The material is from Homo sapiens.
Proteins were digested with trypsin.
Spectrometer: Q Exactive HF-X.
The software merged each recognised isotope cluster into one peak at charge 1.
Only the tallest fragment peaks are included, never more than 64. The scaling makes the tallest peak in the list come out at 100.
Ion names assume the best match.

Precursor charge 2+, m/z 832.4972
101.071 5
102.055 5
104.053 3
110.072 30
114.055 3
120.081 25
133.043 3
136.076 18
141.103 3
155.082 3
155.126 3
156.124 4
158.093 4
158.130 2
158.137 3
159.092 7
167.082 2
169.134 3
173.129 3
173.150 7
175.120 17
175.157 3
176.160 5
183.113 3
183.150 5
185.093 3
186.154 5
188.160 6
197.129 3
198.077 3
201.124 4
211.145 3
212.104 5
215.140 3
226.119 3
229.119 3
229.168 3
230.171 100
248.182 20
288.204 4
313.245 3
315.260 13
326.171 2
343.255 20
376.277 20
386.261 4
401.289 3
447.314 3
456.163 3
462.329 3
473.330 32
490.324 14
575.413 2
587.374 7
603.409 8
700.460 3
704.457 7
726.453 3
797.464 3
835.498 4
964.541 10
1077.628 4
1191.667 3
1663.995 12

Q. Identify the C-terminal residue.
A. That is lysine (K).

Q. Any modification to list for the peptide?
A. Yes, namely a TMT 6/10/11-plex tag on the N-terminus and a TMT 6/10/11-plex tag on K10.

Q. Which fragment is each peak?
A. y1 +K(+229.16) at 376.277, y2 +P at 473.330, y3 +N at 587.374, y4 +I at 700.460, b1 +(+229.16)-L at 343.255, b2 +F at 490.324, b3 +L at 603.409, b4 +T at 704.457, b5 +M at 835.498, b6 +E at 964.541, b7 +I at 1077.628, b8 +N at 1191.667, a1 at 315.260, a2 at 462.329, a3 at 575.413, p at 1663.995, immonium E at 102.055, immonium M at 104.053, immonium F at 120.081, intact tag at 230.171

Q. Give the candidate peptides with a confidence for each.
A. (+229.16)-LFLTMEINPK(+229.16)
Estimated confidence: 99%

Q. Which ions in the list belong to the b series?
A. b1, b2, b3, b4, b5, b6, b7 and b8.

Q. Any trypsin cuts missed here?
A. None.

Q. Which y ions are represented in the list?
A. y1, y2, y3 and y4.

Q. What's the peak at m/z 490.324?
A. m/z 490.324 = b2; the first 2 residues (LF), charge 1+.